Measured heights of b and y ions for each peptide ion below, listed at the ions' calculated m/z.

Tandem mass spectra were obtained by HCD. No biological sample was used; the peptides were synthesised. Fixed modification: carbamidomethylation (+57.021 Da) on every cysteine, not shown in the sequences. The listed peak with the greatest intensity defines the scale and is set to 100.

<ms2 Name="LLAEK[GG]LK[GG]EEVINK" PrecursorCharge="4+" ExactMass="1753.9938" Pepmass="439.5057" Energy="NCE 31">
<data>
  <peak mz="147.113" intensity="30" ann="y1"/>
  <peak mz="187.624" intensity="4" ann="y3 2+"/>
  <peak mz="227.175" intensity="66" ann="b2"/>
  <peak mz="237.158" intensity="5" ann="y4 2+"/>
  <peak mz="261.156" intensity="100" ann="y2"/>
  <peak mz="298.213" intensity="7" ann="b3"/>
  <peak mz="342.210" intensity="2" ann="b7 3+"/>
  <peak mz="374.240" intensity="93" ann="y3"/>
  <peak mz="427.255" intensity="6" ann="b4"/>
  <peak mz="473.308" intensity="45" ann="y4"/>
  <peak mz="487.269" intensity="24" ann="y7 2+"/>
  <peak mz="510.283" intensity="3" ann="y11 3+"/>
  <peak mz="543.811" intensity="10" ann="y8 2+"/>
  <peak mz="602.351" intensity="34" ann="y5"/>
  <peak mz="641.854" intensity="3" ann="b9 2+"/>
  <peak mz="664.880" intensity="17" ann="y9 2+"/>
  <peak mz="669.393" intensity="10" ann="b5"/>
  <peak mz="691.388" intensity="3" ann="b10 2+"/>
  <peak mz="729.402" intensity="6" ann="y10 2+"/>
  <peak mz="731.393" intensity="45" ann="y6"/>
  <peak mz="764.920" intensity="14" ann="y11 2+"/>
  <peak mz="973.531" intensity="10" ann="y7"/>
  <peak mz="1086.615" intensity="5" ann="y8"/>
</data>
</ms2>

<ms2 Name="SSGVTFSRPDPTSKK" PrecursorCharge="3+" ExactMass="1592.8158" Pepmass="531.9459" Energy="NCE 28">
<data>
  <peak mz="147.113" intensity="13" ann="y1"/>
  <peak mz="175.071" intensity="21" ann="b2"/>
  <peak mz="232.093" intensity="12" ann="b3"/>
  <peak mz="275.208" intensity="2" ann="y2"/>
  <peak mz="331.161" intensity="5" ann="b4"/>
  <peak mz="362.240" intensity="2" ann="y3"/>
  <peak mz="386.714" intensity="13" ann="y7 2+"/>
  <peak mz="432.209" intensity="1" ann="b5"/>
  <peak mz="508.280" intensity="10" ann="y9 2+"/>
  <peak mz="560.340" intensity="34" ann="y5"/>
  <peak mz="581.814" intensity="22" ann="y10 2+"/>
  <peak mz="632.338" intensity="100" ann="y11 2+"/>
  <peak mz="675.367" intensity="2" ann="y6"/>
  <peak mz="681.872" intensity="10" ann="y12 2+"/>
  <peak mz="710.383" intensity="88" ann="y13 2+"/>
  <peak mz="753.899" intensity="15" ann="y14 2+"/>
  <peak mz="772.420" intensity="27" ann="y7"/>
</data>
</ms2>

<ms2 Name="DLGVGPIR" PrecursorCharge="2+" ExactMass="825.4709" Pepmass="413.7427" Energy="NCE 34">
<data>
  <peak mz="175.119" intensity="12" ann="y1"/>
  <peak mz="229.118" intensity="28" ann="b2"/>
  <peak mz="286.140" intensity="26" ann="b3"/>
  <peak mz="385.256" intensity="8" ann="y3"/>
  <peak mz="442.277" intensity="65" ann="y4"/>
  <peak mz="541.346" intensity="14" ann="y5"/>
  <peak mz="598.367" intensity="100" ann="y6"/>
</data>
</ms2>

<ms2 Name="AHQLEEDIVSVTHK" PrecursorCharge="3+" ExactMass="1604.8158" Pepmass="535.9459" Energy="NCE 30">
<data>
  <peak mz="147.113" intensity="4" ann="y1"/>
  <peak mz="209.103" intensity="17" ann="b2"/>
  <peak mz="284.172" intensity="5" ann="y2"/>
  <peak mz="286.164" intensity="3" ann="y5 2+"/>
  <peak mz="335.698" intensity="12" ann="y6 2+"/>
  <peak mz="337.162" intensity="17" ann="b3"/>
  <peak mz="385.219" intensity="18" ann="y3"/>
  <peak mz="412.183" intensity="13" ann="b7 2+"/>
  <peak mz="450.246" intensity="14" ann="b4"/>
  <peak mz="468.725" intensity="3" ann="b8 2+"/>
  <peak mz="484.288" intensity="9" ann="y4"/>
  <peak mz="571.320" intensity="100" ann="y5"/>
  <peak mz="579.289" intensity="20" ann="b5"/>
  <peak mz="670.388" intensity="64" ann="y6"/>
  <peak mz="699.367" intensity="3" ann="y12 2+"/>
  <peak mz="708.331" intensity="13" ann="b6"/>
  <peak mz="823.358" intensity="96" ann="b7"/>
  <peak mz="898.499" intensity="4" ann="y8"/>
  <peak mz="936.442" intensity="43" ann="b8"/>
</data>
</ms2>

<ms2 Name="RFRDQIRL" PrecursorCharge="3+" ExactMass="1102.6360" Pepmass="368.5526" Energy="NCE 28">
<data>
  <peak mz="132.102" intensity="27" ann="y1"/>
  <peak mz="230.643" intensity="17" ann="b3 2+"/>
  <peak mz="288.156" intensity="100" ann="b4 2+"/>
  <peak mz="288.203" intensity="40" ann="y2"/>
  <peak mz="304.177" intensity="25" ann="b2"/>
  <peak mz="352.185" intensity="38" ann="b5 2+"/>
  <peak mz="400.741" intensity="10" ann="y6 2+"/>
  <peak mz="401.287" intensity="37" ann="y3"/>
  <peak mz="408.727" intensity="25" ann="b6 2+"/>
  <peak mz="460.278" intensity="3" ann="b3"/>
  <peak mz="474.275" intensity="73" ann="y7 2+"/>
  <peak mz="486.778" intensity="3" ann="b7 2+"/>
  <peak mz="529.346" intensity="53" ann="y4"/>
  <peak mz="575.305" intensity="15" ann="b4"/>
  <peak mz="644.373" intensity="17" ann="y5"/>
</data>
</ms2>

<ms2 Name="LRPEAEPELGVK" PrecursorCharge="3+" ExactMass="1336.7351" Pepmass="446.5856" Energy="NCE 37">
<data>
  <peak mz="147.113" intensity="26" ann="y1"/>
  <peak mz="246.181" intensity="9" ann="y2"/>
  <peak mz="248.648" intensity="2" ann="b4 2+"/>
  <peak mz="270.192" intensity="30" ann="b2"/>
  <peak mz="284.166" intensity="5" ann="b5 2+"/>
  <peak mz="303.203" intensity="28" ann="y3"/>
  <peak mz="321.695" intensity="19" ann="y6 2+"/>
  <peak mz="348.687" intensity="2" ann="b6 2+"/>
  <peak mz="367.245" intensity="4" ann="b3"/>
  <peak mz="397.214" intensity="18" ann="b7 2+"/>
  <peak mz="416.287" intensity="39" ann="y4"/>
  <peak mz="496.288" intensity="100" ann="b4"/>
  <peak mz="545.329" intensity="18" ann="y5"/>
  <peak mz="567.325" intensity="63" ann="b5"/>
  <peak mz="642.382" intensity="50" ann="y6"/>
  <peak mz="696.367" intensity="21" ann="b6"/>
  <peak mz="922.463" intensity="2" ann="b8"/>
</data>
</ms2>

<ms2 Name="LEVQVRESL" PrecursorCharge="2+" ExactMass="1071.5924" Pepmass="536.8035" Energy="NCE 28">
<data>
  <peak mz="132.102" intensity="4" ann="y1"/>
  <peak mz="219.134" intensity="5" ann="y2"/>
  <peak mz="243.134" intensity="100" ann="b2"/>
  <peak mz="342.202" intensity="10" ann="b3"/>
  <peak mz="366.206" intensity="2" ann="y6 2+"/>
  <peak mz="415.740" intensity="17" ann="y7 2+"/>
  <peak mz="427.740" intensity="2" ann="b7 2+"/>
  <peak mz="470.261" intensity="4" ann="b4"/>
  <peak mz="471.256" intensity="3" ann="b8 2+"/>
  <peak mz="504.278" intensity="18" ann="y4"/>
  <peak mz="603.346" intensity="30" ann="y5"/>
  <peak mz="725.430" intensity="2" ann="b6"/>
  <peak mz="731.405" intensity="43" ann="y6"/>
  <peak mz="830.473" intensity="70" ann="y7"/>
  <peak mz="854.473" intensity="2" ann="b7"/>
  <peak mz="941.505" intensity="5" ann="b8"/>
  <peak mz="959.516" intensity="16" ann="y8"/>
</data>
</ms2>

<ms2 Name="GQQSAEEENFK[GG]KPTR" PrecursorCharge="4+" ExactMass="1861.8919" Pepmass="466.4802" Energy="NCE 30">
<data>
  <peak mz="175.119" intensity="9" ann="y1"/>
  <peak mz="186.087" intensity="46" ann="b2"/>
  <peak mz="187.113" intensity="4" ann="y3 2+"/>
  <peak mz="251.161" intensity="4" ann="y4 2+"/>
  <peak mz="276.167" intensity="4" ann="y2"/>
  <peak mz="297.512" intensity="1" ann="y6 3+"/>
  <peak mz="314.146" intensity="8" ann="b3"/>
  <peak mz="335.526" intensity="1" ann="y7 3+"/>
  <peak mz="372.230" intensity="14" ann="y5 2+"/>
  <peak mz="373.219" intensity="64" ann="y3"/>
  <peak mz="401.178" intensity="9" ann="b4"/>
  <peak mz="421.554" intensity="2" ann="y9 3+"/>
  <peak mz="445.764" intensity="30" ann="y6 2+"/>
  <peak mz="472.215" intensity="3" ann="b5"/>
  <peak mz="488.248" intensity="5" ann="y11 3+"/>
  <peak mz="501.314" intensity="26" ann="y4"/>
  <peak mz="502.785" intensity="58" ann="y7 2+"/>
  <peak mz="517.258" intensity="6" ann="y12 3+"/>
  <peak mz="559.945" intensity="2" ann="y13 3+"/>
  <peak mz="567.307" intensity="67" ann="y8 2+"/>
  <peak mz="601.258" intensity="4" ann="b6"/>
  <peak mz="631.828" intensity="100" ann="y9 2+"/>
  <peak mz="696.349" intensity="62" ann="y10 2+"/>
  <peak mz="731.868" intensity="28" ann="y11 2+"/>
  <peak mz="743.452" intensity="15" ann="y5"/>
  <peak mz="775.384" intensity="15" ann="y12 2+"/>
  <peak mz="890.521" intensity="6" ann="y6"/>
  <peak mz="1004.564" intensity="3" ann="y7"/>
</data>
</ms2>

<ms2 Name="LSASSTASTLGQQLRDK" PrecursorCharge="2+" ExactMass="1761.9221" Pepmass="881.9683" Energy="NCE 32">
<data>
  <peak mz="147.113" intensity="4" ann="y1"/>
  <peak mz="201.123" intensity="14" ann="b2"/>
  <peak mz="262.140" intensity="4" ann="y2"/>
  <peak mz="272.160" intensity="4" ann="b3"/>
  <peak mz="359.193" intensity="5" ann="b4"/>
  <peak mz="418.241" intensity="18" ann="y3"/>
  <peak mz="531.325" intensity="5" ann="y4"/>
  <peak mz="573.317" intensity="4" ann="y10 2+"/>
  <peak mz="608.836" intensity="5" ann="y11 2+"/>
  <peak mz="618.309" intensity="4" ann="b7"/>
  <peak mz="659.383" intensity="29" ann="y5"/>
  <peak mz="702.876" intensity="15" ann="y13 2+"/>
  <peak mz="746.392" intensity="29" ann="y14 2+"/>
  <peak mz="781.910" intensity="34" ann="y15 2+"/>
  <peak mz="787.442" intensity="14" ann="y6"/>
  <peak mz="825.426" intensity="27" ann="y16 2+"/>
  <peak mz="844.464" intensity="82" ann="y7"/>
  <peak mz="957.548" intensity="40" ann="y8"/>
  <peak mz="1058.595" intensity="44" ann="y9"/>
  <peak mz="1145.627" intensity="100" ann="y10"/>
  <peak mz="1216.664" intensity="65" ann="y11"/>
  <peak mz="1317.712" intensity="43" ann="y12"/>
  <peak mz="1404.744" intensity="30" ann="y13"/>
  <peak mz="1491.776" intensity="18" ann="y14"/>
  <peak mz="1562.813" intensity="11" ann="y15"/>
</data>
</ms2>

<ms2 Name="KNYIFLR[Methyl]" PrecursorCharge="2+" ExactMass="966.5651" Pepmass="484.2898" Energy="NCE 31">
<data>
  <peak mz="189.135" intensity="19" ann="y1"/>
  <peak mz="243.145" intensity="8" ann="b2"/>
  <peak mz="302.219" intensity="6" ann="y2"/>
  <peak mz="406.208" intensity="4" ann="b3"/>
  <peak mz="449.287" intensity="37" ann="y3"/>
  <peak mz="519.293" intensity="2" ann="b4"/>
  <peak mz="562.371" intensity="38" ann="y4"/>
  <peak mz="666.361" intensity="1" ann="b5"/>
  <peak mz="725.434" intensity="69" ann="y5"/>
  <peak mz="839.477" intensity="100" ann="y6"/>
</data>
</ms2>

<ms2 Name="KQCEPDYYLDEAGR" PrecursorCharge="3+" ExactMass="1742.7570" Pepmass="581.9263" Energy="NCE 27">
<data>
  <peak mz="175.119" intensity="4" ann="y1"/>
  <peak mz="232.140" intensity="5" ann="y2"/>
  <peak mz="303.178" intensity="13" ann="y3"/>
  <peak mz="330.669" intensity="7" ann="y6 2+"/>
  <peak mz="379.661" intensity="3" ann="b6 2+"/>
  <peak mz="412.201" intensity="5" ann="y7 2+"/>
  <peak mz="417.191" intensity="1" ann="b3"/>
  <peak mz="432.220" intensity="26" ann="y4"/>
  <peak mz="461.192" intensity="8" ann="b7 2+"/>
  <peak mz="493.733" intensity="2" ann="y8 2+"/>
  <peak mz="542.724" intensity="7" ann="b8 2+"/>
  <peak mz="546.234" intensity="12" ann="b4"/>
  <peak mz="547.247" intensity="100" ann="y5"/>
  <peak mz="599.266" intensity="3" ann="b9 2+"/>
  <peak mz="599.772" intensity="4" ann="y10 2+"/>
  <peak mz="660.331" intensity="70" ann="y6"/>
  <peak mz="758.314" intensity="31" ann="b6"/>
  <peak mz="823.394" intensity="24" ann="y7"/>
  <peak mz="921.377" intensity="47" ann="b7"/>
  <peak mz="986.458" intensity="3" ann="y8"/>
  <peak mz="1084.440" intensity="31" ann="b8"/>
  <peak mz="1101.485" intensity="1" ann="y9"/>
  <peak mz="1198.537" intensity="2" ann="y10"/>
</data>
</ms2>

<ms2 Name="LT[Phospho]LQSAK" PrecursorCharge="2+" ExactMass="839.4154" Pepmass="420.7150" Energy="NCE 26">
<data>
  <peak mz="147.113" intensity="21" ann="y1"/>
  <peak mz="218.150" intensity="14" ann="y2"/>
  <peak mz="273.666" intensity="2" ann="y5 2+"/>
  <peak mz="295.105" intensity="13" ann="b2"/>
  <peak mz="305.182" intensity="44" ann="y3"/>
  <peak mz="433.241" intensity="47" ann="y4"/>
  <peak mz="536.248" intensity="1" ann="b4"/>
  <peak mz="546.325" intensity="100" ann="y5"/>
  <peak mz="727.339" intensity="24" ann="y6"/>
</data>
</ms2>

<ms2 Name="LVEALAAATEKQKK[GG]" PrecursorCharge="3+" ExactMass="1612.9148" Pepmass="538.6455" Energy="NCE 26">
<data>
  <peak mz="213.160" intensity="14" ann="b2"/>
  <peak mz="261.156" intensity="2" ann="y1"/>
  <peak mz="342.202" intensity="3" ann="b3"/>
  <peak mz="413.239" intensity="2" ann="b4"/>
  <peak mz="473.769" intensity="1" ann="y7 2+"/>
  <peak mz="509.288" intensity="3" ann="y8 2+"/>
  <peak mz="544.807" intensity="9" ann="y9 2+"/>
  <peak mz="601.349" intensity="10" ann="y10 2+"/>
  <peak mz="636.867" intensity="17" ann="y11 2+"/>
  <peak mz="645.404" intensity="1" ann="y4"/>
  <peak mz="701.388" intensity="100" ann="y12 2+"/>
  <peak mz="750.923" intensity="13" ann="y13 2+"/>
  <peak mz="875.495" intensity="2" ann="y6"/>
  <peak mz="946.532" intensity="2" ann="y7"/>
  <peak mz="1017.569" intensity="2" ann="y8"/>
  <peak mz="1088.606" intensity="1" ann="y9"/>
</data>
</ms2>

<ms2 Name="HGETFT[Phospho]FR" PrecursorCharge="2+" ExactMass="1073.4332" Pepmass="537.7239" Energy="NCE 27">
<data>
  <peak mz="175.119" intensity="36" ann="y1"/>
  <peak mz="195.088" intensity="73" ann="b2"/>
  <peak mz="322.187" intensity="100" ann="y2"/>
  <peak mz="324.130" intensity="32" ann="b3"/>
  <peak mz="425.178" intensity="6" ann="b4"/>
  <peak mz="572.246" intensity="7" ann="b5"/>
  <peak mz="751.317" intensity="11" ann="y5"/>
  <peak mz="880.360" intensity="8" ann="y6"/>
  <peak mz="937.382" intensity="45" ann="y7"/>
</data>
</ms2>